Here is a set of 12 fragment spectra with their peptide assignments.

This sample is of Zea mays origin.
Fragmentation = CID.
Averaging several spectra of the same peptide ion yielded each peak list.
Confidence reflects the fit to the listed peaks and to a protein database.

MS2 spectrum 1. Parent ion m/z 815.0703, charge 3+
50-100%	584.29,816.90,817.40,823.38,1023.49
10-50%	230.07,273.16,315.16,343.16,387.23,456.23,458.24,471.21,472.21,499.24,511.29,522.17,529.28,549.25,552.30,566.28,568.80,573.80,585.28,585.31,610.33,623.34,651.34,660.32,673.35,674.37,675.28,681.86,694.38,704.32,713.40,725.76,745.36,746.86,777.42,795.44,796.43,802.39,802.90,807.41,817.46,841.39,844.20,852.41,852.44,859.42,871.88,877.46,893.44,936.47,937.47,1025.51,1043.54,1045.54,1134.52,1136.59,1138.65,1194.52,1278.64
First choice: LATTSQAGEGYDLLSLYMAWPR 99%
PTMs: none
Chemical formula: C110H167N27O34S
Bonds covered: 11 of 21
Ion assignments: 823.38 y6, 1023.49 y8, 584.29 b6-H2O, 660.32 y5, 673.35 b7, 1194.52 b12, 937.47 y7 iso1, 936.47 y7, 458.24 y3, 1136.59 y9, 456.23 b5-H2O, 859.42 b9, 568.80 y9^2, 841.39 b9-H2O, 529.28 y4, 585.28 b6-NH3, 387.23 b4

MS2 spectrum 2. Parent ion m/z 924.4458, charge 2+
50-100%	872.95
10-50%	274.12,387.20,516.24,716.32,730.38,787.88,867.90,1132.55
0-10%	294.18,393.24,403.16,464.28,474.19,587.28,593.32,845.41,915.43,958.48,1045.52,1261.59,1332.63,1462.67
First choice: IC(+57.02)IEAESSLDHEAVFK 99%
PTMs: carbamidomethylation on C2
Chemical formula: C80H126N20O28S
Bonds covered: 14 of 15
Ion assignments: 1132.55 y10, 274.12 b2, 787.88 y14^2, 867.90 y15^2, 516.24 b4, 387.20 b3, 716.32 b6, 730.38 y6, 915.43 p-H2O^2, 587.28 b5, 845.41 y7, 1261.59 y11, 1045.52 y9, 294.18 y2, 474.19 C(+57.02)IEA internal, 958.48 y8, 1332.63 y12, 403.16 C(+57.02)IE internal, 464.28 y4, 393.24 y3, 593.32 y5

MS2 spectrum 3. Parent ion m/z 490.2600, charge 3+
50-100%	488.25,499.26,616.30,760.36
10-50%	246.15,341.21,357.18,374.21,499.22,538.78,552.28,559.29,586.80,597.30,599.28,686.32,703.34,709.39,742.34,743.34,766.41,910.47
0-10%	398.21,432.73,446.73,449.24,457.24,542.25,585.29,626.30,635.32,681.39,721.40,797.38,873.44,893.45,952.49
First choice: LFHTPLGSGANQAR 99%
PTMs: none
Chemical formula: C64H101N21O19
Bonds covered: 10 of 13
Ion assignments: 616.30 y6, 760.36 y8, 488.25 y4, 499.26 b4, 703.34 y7, 559.29 y5, 709.39 b6, 910.47 b9, 766.41 b7, 357.18 y3-NH3, 743.34 y8-NH3, 246.15 y2, 374.21 y3, 686.32 y7-NH3, 599.28 y6-NH3, 742.34 y8-H2O, 449.24 HTPL internal, 446.73 b9-H2O^2, 873.44 y9, 398.21 b3, 952.49 y10-H2O, 542.25 y5-NH3, 681.39 a6

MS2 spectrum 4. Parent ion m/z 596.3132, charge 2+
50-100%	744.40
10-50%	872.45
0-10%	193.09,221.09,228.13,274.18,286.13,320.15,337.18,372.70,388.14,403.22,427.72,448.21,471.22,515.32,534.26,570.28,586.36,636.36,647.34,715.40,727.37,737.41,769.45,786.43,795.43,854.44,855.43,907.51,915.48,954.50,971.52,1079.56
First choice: GYVQPLMEVR 99%
PTMs: none
Chemical formula: C53H86N14O15S
Bonds covered: 7 of 9
Ion assignments: 744.40 y6, 872.45 y7, 855.43 y7-NH3, 647.34 y5, 971.52 y8, 534.26 y4, 320.15 b3, 427.72 y7-H2O^2, 221.09 b2, 727.37 y6-NH3, 403.22 y3, 372.70 y6^2, 274.18 y2, 854.44 y7-H2O, 193.09 a2, 448.21 b4, 228.13 VQ internal, 954.50 y8-NH3, 471.22 PLME internal, 570.28 PLMEV internal

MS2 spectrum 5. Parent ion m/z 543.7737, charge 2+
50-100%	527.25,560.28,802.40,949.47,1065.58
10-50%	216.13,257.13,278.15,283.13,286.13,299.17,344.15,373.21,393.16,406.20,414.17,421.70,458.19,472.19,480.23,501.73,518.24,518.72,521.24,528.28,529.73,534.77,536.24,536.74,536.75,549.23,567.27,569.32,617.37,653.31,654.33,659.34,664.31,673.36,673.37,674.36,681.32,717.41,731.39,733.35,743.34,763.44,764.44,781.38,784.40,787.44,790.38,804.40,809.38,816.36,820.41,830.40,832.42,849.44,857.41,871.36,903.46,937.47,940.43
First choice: HFELPGQMK 99%
PTMs: none
Chemical formula: C49H75N13O13S
Bonds covered: 7 of 8
Ion assignments: 560.28 y5, 802.40 y7, 527.25 b4, 949.47 y8, 809.38 b7, 414.17 b3, 681.32 b6, 278.15 y2, 673.37 y6, 784.40 y7-H2O, 940.43 b8, 781.38 a7, 283.13 PGQ internal, 257.13 a2, 406.20 y3

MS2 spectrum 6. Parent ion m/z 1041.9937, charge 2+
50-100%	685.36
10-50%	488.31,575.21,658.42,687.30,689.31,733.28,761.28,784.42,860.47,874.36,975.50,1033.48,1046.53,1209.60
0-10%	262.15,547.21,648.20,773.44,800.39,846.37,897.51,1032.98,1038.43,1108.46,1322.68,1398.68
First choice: IC(+57.02)DGEWLYADSDGILISR 99%
PTMs: carbamidomethylation on C2
Chemical formula: C91H139N23O31S
Bonds covered: 10 of 17
Ion assignments: 874.36 b7, 1046.53 y10, 761.28 b6, 1209.60 y11, 575.21 b5, 488.31 y4, 975.50 y9, 860.47 y8, 1033.48 p-NH3^2, 733.28 a6, 658.42 y6, 262.15 y2, 846.37 a7, 1108.46 b9, 773.44 y7, 547.21 a5, 1032.98 p-H2O^2, 1322.68 y12

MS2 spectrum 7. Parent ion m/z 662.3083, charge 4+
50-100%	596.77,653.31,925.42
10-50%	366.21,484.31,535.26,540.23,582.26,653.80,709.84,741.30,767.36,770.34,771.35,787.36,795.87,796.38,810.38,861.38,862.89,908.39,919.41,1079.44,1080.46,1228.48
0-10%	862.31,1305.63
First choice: KGYWQFDMGDLLIDGHSTGFC(+57.02)AK 99%
PTMs: carbamidomethylation on C21
Chemical formula: C119H172N30O35S2
Bonds covered: 11 of 22
Ion assignments: 653.31 y12^2, 596.77 y11^2, 925.42 b7, 535.26 b4, 770.34 y7, 796.38 y15^2 iso1, 709.84 y13^2, 810.38 b6, 767.36 y14^2, 908.39 b7-NH3, 861.38 y16^2, 787.36 y15-NH3^2, 795.87 y15^2, 582.26 y5, 540.23 y10^2, 1079.44 y10, 1228.48 b10, 771.35 y7 iso1, 1305.63 y12

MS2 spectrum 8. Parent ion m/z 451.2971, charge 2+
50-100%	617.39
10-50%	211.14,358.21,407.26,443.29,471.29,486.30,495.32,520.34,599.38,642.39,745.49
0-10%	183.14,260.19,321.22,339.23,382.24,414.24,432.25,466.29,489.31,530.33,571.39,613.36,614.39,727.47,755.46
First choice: GVKPIFLK 99%
PTMs: none
Chemical formula: C45H76N10O9
Bonds covered: 6 of 7
Ion assignments: 617.39 y5, 358.21 PIF internal, 745.49 y6, 407.26 y3, 486.30 KPIF internal, 642.39 b6, 520.34 y4, 495.32 b5, 471.29 PIFL internal, 211.14 PI internal, 339.23 KPI internal, 727.47 a7, 382.24 b4, 260.19 y2, 614.39 a6, 755.46 b7, 183.14 PI-CO internal

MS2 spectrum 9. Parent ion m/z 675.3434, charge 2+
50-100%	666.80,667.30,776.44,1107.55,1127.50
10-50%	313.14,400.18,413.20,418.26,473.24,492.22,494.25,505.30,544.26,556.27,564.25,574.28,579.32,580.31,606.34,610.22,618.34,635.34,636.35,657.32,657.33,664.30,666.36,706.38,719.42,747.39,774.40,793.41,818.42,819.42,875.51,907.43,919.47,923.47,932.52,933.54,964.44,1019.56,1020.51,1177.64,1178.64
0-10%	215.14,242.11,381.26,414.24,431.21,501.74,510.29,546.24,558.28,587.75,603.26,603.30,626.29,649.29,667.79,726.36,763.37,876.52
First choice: IESTTAEAEALSK 99%
PTMs: none
Chemical formula: C56H96N14O24
Bonds covered: 7 of 12
Ion assignments: 1107.55 y11, 919.47 y9, 747.39 y7, 618.34 y6, 818.42 y8, 413.20 b4-H2O, 418.26 y4, 1020.51 y10, 431.21 b4, 215.14 a2, 603.30 b6

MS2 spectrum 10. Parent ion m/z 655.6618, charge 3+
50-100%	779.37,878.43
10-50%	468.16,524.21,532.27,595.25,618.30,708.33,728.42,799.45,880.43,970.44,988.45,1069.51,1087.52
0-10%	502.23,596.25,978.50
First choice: LFEIDPDGTVVALADMMK 90%
PTMs: none
Chemical formula: C87H141N19O28S2
Bonds covered: 7 of 17
Ion assignments: 779.37 y7, 878.43 y8, 708.33 y6, 595.25 y5, 618.30 b5, 970.44 b9-H2O, 988.45 b9, 524.21 y4, 1069.51 b10-H2O, 1087.52 b10, 596.25 y5 iso1

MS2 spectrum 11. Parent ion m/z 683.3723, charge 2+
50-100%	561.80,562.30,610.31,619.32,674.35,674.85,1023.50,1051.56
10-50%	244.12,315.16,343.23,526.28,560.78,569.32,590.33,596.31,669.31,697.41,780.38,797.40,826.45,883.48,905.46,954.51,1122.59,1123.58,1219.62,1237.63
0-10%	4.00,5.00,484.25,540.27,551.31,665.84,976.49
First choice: KDAPAGEKPEPVK 99%
PTMs: none
Chemical formula: C60H100N16O20
Bonds covered: 11 of 12
Ion assignments: 1051.56 y10, 674.85 p-NH3^2, 562.30 y11^2 iso1, 561.80 y11^2, 674.35 p-H2O^2, 610.31 b12^2, 619.32 y12^2, 1023.50 b10, 569.32 y5, 1123.58 y11 iso1, 343.23 y3, 315.16 b3, 1122.59 y11, 526.28 y10^2, 797.40 b8, 883.48 y8, 697.41 y6, 669.31 b7, 954.51 y9, 1237.63 y12, 560.78 b11^2, 1219.62 b12, 780.38 b8-NH3, 244.12 b2, 826.45 y7, 551.31 y5-H2O, 540.27 b6

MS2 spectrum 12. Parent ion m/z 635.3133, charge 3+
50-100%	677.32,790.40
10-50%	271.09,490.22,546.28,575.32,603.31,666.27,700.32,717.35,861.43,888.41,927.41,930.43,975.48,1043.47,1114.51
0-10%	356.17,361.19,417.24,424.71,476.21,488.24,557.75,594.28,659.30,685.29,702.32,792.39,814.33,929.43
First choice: KTMEINPDNAIMEELR 99%
PTMs: none
Chemical formula: C79H134N22O28S2
Bonds covered: 11 of 15
Ion assignments: 677.32 y5, 790.40 y6, 888.41 y15^2, 717.35 b6, 546.28 y4, 603.31 b5, 1114.51 b10, 700.32 b6-NH3, 861.43 y7, 975.48 y8, 1043.47 b9, 490.22 b4, 575.32 a5, 557.75 b10^2, 417.24 y3, 361.19 b3, 929.43 b8, 659.30 y5-H2O, 594.28 y10^2, 488.24 y8^2